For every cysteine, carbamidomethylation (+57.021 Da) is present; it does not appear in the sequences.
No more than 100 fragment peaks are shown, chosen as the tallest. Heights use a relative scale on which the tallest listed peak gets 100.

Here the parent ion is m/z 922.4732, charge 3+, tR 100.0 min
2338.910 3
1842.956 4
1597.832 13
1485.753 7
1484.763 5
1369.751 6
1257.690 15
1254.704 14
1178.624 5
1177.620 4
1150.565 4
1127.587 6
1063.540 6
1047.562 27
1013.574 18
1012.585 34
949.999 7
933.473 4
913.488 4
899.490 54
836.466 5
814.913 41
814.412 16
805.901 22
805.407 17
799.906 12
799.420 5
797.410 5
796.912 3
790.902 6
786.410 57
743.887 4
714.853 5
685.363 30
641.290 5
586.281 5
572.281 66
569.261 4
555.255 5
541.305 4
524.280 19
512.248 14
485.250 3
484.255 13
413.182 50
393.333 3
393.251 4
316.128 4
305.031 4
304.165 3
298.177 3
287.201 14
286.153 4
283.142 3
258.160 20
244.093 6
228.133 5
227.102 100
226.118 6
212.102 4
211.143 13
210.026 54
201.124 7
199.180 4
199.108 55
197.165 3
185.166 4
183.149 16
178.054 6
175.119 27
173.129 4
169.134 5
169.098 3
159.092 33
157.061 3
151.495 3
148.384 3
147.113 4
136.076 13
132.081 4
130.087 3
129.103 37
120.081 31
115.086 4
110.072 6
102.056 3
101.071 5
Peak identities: b2 = 227.10, y5 = 572.28, y7 = 786.41, a2 = 199.11, y8 = 899.49, b3 = 413.18, y9 = 1012.59, immonium W = 159.09, y6 = 685.36, y1 = 175.12, internal-LP-CO = 183.15, b4 = 512.25, y11 = 1254.70, internal-LP = 211.14, y14 = 1597.83, a4 = 484.26, y12 = 1369.75, y20²⁺ = 1127.59, y14-NH3²⁺ = 790.90, internal-EN = 244.09, y14²⁺ = 799.42, y13 = 1484.76, internal-NL = 228.13, y5-NH3 = 555.26, b5 = 641.29, y2-H2O = 286.15, internal-EW = 316.13, b10-H2O = 1150.57, internal-PN = 212.10, immonium E = 102.06, y2 = 304.17
Ranked matches:
1. PEWVENLNSVLDDNKLLTLPNGER (near certain, 99%)
Modified residues: none; Share of listed intensity explained: 55%; Backbone bonds with an ion: 15 of 23; Observed mass: 2764.398 Da

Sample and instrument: Sampled organism(s): Homo sapiens. Recorded for this sample: material: colon tissue; method: LC-MS/MS, Q Exactive HF. Fragmentation method: HCD.